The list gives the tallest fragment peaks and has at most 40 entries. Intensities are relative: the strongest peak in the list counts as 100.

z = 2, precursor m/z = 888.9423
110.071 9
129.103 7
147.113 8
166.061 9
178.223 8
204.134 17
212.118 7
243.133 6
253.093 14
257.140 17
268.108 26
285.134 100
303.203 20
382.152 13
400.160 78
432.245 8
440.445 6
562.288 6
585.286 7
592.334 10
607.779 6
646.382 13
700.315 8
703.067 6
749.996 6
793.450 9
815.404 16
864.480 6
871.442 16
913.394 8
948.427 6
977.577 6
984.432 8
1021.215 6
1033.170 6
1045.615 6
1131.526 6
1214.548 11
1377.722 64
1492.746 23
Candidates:
#1 FHDPSSELAFTLEVGK - firm
Modifications: none; Theoretical neutral mass: 1775.8730 Da; Error: -1.7 ppm; Bond coverage: 11 of 15; Stretches of unproven order: P4-E7, T11-L12
Peak labels: y1 147.113; y2 204.134; y3 303.203; y4 432.245; y6 646.382; y7 793.450; y8 864.480; y9 977.577; y13 1377.722; y14 1492.746; y15++ 815.404; b2 285.134; b3 400.160; b8 913.394; b9 984.432; b10 1131.526; y1-H2O 129.103; b3-H2O 382.152; b11-H2O 1214.548; b11-H2O++ 607.779; a2 257.140; internal-EL 243.133; internal-HD 253.093; internal-PSSELA 585.286; immonium H 110.071

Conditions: Experimental condition: run type: standard. Fragmentation was carried out by HCD. Sample: chemically synthesised peptides.